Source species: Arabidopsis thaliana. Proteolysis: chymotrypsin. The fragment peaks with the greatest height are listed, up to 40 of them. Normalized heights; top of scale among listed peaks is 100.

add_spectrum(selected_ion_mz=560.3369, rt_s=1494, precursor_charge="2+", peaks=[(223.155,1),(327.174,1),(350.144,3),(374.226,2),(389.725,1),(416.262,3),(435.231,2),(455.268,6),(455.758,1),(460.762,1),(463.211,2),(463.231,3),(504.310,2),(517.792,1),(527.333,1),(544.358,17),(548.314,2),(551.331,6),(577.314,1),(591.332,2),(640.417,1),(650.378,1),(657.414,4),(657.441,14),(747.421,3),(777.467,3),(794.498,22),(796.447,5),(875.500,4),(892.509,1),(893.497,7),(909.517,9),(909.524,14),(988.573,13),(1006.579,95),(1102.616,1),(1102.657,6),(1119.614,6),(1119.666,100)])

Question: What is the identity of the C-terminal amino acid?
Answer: The residue is leucine or isoleucine (L/I).

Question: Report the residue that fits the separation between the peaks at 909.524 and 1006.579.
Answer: A gap of 97.055 fits proline (P), residue mass 97.053.

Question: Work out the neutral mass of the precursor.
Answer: 1118.659 Da, i.e. (m/z − 1.00728) × 2.

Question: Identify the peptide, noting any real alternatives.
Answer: {"IPDHIKRQL": "99%"}

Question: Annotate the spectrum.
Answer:
350.144: internal PDH
416.262: y3
455.268: y7^2+
463.231: b4
527.333: y4-NH3
544.358: y4
551.331: prec-H2O^2+
640.417: y5-NH3
657.441: y5
777.467: y6-NH3
794.498: y6
892.509: y7-NH3
909.524: y7
988.573: b8
1006.579: y8
1119.666: prec

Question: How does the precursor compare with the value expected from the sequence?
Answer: Calculation gives m/z 560.3353, hence an error of +2.9 ppm.